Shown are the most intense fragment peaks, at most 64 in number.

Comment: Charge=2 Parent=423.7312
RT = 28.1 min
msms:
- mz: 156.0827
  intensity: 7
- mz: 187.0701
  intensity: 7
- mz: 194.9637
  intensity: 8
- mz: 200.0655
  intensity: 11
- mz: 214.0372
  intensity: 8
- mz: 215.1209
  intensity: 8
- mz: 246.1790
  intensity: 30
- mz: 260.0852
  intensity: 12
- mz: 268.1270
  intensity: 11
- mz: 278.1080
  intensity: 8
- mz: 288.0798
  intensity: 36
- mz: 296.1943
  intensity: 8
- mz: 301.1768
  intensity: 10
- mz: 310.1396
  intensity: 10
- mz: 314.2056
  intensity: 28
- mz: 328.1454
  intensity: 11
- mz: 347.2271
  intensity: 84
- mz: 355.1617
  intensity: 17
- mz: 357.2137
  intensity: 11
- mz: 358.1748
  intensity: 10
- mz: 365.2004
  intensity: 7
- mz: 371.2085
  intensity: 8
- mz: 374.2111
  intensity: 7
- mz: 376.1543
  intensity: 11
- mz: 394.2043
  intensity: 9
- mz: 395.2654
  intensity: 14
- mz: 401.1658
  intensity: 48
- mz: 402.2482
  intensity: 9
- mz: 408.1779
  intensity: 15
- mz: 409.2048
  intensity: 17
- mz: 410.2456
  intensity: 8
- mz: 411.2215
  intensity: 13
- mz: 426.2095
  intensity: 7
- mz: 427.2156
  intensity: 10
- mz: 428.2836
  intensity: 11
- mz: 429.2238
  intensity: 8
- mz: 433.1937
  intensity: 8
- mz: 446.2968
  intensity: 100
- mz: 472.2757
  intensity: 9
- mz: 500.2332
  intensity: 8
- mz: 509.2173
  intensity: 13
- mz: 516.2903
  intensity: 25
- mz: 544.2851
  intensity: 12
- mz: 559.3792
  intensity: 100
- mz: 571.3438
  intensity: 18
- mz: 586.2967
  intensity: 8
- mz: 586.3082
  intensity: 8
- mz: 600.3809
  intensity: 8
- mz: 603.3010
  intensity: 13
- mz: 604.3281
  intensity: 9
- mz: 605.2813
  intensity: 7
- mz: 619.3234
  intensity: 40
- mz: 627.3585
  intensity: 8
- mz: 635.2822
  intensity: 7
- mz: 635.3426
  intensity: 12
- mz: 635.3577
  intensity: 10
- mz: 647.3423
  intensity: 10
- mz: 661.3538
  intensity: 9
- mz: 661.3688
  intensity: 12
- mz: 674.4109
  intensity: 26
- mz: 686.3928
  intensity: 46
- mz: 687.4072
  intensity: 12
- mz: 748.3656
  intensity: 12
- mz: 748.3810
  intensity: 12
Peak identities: [(246.1790, "y2"), (347.2271, "y3"), (446.2968, "y4"), (559.3792, "y5"), (674.4109, "y6"), (288.0798, "b2"), (401.1658, "b3"), (500.2332, "b4"), (428.2836, "y4-H2O"), (260.0852, "a2"), (296.1943, "internal-LVT-H2O"), (314.2056, "internal-LVT")]
Peptide call: [Carbamidomethyl]-DDLVTVK, 0.90
Chemical formula: C36H63N9O14
Calculated monoisotopic mass: 845.4494 Da
Precursor mass error: -1.9 ppm
Share of listed intensity explained: 45%
Bonds covered: 5 of 6
Protein: Dihydrolipoyllysine-residue succinyltransferase component of 2-oxoglutarate dehydrogenase complex, mitochondrial (DLST, P36957)
Taxon: Homo sapiens
Measured neutral mass: 845.448 Da

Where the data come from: Source organism: Homo sapiens. FreeStyle 293-F lysates; anti-FLAG (or streptavidin) enrichment on AssayMap Bravo; reduction, alkylation, trypsin/Lys-C digest; nanoElute C18 80 min gradient on timsTOF Pro, DDA-PASEF and DIA-PASEF; Mascot search and Skyline quantification. For digestion, trypsin was used.